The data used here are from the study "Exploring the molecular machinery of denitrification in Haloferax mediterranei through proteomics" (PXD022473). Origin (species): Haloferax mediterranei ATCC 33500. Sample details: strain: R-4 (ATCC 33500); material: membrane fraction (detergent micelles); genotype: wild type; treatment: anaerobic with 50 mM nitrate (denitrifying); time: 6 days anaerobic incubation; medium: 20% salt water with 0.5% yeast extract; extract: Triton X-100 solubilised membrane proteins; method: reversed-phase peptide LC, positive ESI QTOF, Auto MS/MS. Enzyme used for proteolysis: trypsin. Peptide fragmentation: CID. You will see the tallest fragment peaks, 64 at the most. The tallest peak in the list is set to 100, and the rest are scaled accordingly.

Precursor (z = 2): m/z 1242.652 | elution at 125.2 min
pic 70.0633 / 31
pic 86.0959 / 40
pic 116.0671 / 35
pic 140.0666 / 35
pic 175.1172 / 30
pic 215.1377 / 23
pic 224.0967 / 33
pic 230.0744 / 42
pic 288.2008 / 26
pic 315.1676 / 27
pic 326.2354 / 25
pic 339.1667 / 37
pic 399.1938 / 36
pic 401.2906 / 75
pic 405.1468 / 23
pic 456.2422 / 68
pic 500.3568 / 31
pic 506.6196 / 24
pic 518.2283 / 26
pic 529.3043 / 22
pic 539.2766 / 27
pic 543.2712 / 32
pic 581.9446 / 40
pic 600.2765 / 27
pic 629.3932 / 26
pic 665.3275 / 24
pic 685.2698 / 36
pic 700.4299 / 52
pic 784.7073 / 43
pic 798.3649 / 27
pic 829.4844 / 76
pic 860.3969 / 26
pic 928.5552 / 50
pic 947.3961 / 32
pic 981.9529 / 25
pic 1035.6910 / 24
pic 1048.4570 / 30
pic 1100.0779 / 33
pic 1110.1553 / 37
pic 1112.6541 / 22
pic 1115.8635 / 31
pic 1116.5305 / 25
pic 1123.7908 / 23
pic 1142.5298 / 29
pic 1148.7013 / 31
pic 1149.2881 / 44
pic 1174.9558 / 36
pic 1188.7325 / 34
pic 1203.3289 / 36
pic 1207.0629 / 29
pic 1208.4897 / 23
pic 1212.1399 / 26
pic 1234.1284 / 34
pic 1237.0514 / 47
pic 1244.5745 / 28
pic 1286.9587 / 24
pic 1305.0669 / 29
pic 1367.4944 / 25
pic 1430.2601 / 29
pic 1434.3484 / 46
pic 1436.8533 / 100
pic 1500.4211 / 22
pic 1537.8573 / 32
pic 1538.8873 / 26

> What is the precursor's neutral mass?
Neutral mass: 2483.289 Da; formula: (m/z − 1.00728) × 2.

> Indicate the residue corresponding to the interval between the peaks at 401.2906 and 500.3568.
The separation is 99.0662, consistent with valine (V) at residue mass 99.0684.

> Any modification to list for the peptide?
No, none.

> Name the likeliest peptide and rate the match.
IGDGLSTGDMTPVQALVEAEVLIR - 99%

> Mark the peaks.
70.0633 is imm(P) | 86.0959 is imm(L/I) | 175.1172 is y1 | 230.0744 is int(GDG) | 288.2008 is y2 | 401.2906 is y3 | 456.2422 is b5 | 500.3568 is y4 | 543.2712 is b6 | 629.3932 is y5 | 700.4299 is y6 | 798.3649 is b9-H2O | 829.4844 is y7 | 928.5552 is y8 | 947.3961 is b10 | 1048.4570 is b11 | 1100.0779 is y21++ | 1112.6541 is y10 | 1234.1284 is prec-NH3++ | 1244.5745 is b13 | 1436.8533 is y13 | 1537.8573 is y14

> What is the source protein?
DNA-binding protein (HFX_0632, I3R296), residues 72 to 95.

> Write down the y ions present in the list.
y1, y2, y3, y4, y5, y6, y7, y8, y10, y13, y14 and y21.

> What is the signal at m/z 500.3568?
m/z 500.3568: y4, the last 4 residues (VLIR), charge 1+.

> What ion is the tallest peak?
The m/z 1436.8533 peak is y13, meaning the last 13 residues (PVQALVEAEVLIR), charge 1+.